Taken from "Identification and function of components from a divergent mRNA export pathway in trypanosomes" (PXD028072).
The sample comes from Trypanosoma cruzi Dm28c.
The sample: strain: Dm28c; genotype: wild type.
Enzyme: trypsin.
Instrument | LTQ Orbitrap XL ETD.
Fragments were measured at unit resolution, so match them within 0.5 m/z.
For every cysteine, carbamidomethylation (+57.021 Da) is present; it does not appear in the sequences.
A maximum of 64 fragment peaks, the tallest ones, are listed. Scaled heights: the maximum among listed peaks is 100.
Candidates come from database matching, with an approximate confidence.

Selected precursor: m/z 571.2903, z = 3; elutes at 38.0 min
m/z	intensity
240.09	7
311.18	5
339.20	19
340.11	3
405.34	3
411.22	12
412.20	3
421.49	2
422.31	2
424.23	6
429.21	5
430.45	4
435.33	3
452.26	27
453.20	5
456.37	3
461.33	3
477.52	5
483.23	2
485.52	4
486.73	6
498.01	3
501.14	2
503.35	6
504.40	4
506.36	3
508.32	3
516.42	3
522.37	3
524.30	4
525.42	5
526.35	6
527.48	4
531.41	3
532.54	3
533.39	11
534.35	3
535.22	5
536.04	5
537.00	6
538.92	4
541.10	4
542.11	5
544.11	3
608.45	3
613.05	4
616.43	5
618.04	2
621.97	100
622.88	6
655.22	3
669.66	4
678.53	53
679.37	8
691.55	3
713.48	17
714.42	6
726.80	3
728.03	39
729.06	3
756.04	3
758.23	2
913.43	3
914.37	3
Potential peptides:
1) EQVILGTEYAGEM(+15.99)KK - high
Mods: oxidation on M13; Elemental formula: C74H122N18O26S; Explained intensity: 54%; Cleavages seen: 4 of 14; Order not fixed by the main ion series: E1-Q2, L5-A10, G11-K15
Peak identities:
608.45  y5
621.97  y11++
678.53  y12++
728.03  y13++
533.39  y4-H2O
339.20  b3-H2O
452.26  b4-H2O
713.48  a7